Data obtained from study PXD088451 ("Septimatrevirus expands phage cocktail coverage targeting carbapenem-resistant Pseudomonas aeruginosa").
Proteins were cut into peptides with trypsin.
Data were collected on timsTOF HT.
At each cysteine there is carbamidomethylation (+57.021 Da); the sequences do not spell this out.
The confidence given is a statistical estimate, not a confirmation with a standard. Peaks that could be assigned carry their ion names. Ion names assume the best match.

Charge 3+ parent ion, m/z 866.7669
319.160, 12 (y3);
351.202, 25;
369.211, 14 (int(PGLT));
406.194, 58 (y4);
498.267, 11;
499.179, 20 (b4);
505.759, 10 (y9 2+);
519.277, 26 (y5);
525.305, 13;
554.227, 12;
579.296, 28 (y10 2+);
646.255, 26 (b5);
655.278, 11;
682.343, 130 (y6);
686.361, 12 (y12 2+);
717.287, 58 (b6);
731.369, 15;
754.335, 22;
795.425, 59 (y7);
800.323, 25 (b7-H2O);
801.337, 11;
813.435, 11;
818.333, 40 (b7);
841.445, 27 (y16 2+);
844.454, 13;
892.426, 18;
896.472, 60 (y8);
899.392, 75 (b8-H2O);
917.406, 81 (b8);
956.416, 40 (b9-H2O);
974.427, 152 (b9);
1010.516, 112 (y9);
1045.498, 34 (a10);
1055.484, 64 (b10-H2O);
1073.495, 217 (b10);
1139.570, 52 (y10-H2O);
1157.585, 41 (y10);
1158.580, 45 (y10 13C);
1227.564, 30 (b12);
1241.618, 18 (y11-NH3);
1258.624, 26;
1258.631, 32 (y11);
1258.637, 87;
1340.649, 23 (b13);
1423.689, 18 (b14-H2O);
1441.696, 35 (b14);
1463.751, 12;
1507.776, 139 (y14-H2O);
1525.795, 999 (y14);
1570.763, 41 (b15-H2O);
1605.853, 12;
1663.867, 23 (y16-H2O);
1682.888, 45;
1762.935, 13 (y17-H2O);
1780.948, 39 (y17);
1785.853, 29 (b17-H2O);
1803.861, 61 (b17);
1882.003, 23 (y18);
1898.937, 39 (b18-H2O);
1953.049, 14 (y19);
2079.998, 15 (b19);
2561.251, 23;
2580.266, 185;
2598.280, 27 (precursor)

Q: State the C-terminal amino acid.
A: Lysine (K)

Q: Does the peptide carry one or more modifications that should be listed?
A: No, there is none to report.

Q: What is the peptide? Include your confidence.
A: YGYDFATVGVPGLTFNTIYLSGDK
Posterior probability: 99%

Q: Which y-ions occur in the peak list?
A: y3, y4, y5, y6, y7, y8, y9, y10, y11, y12, y14, y16, y17, y18 and y19.

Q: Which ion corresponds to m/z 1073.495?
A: At m/z 1073.495: b10, corresponding to the first 10 residues (YGYDFATVGV), charge 1+.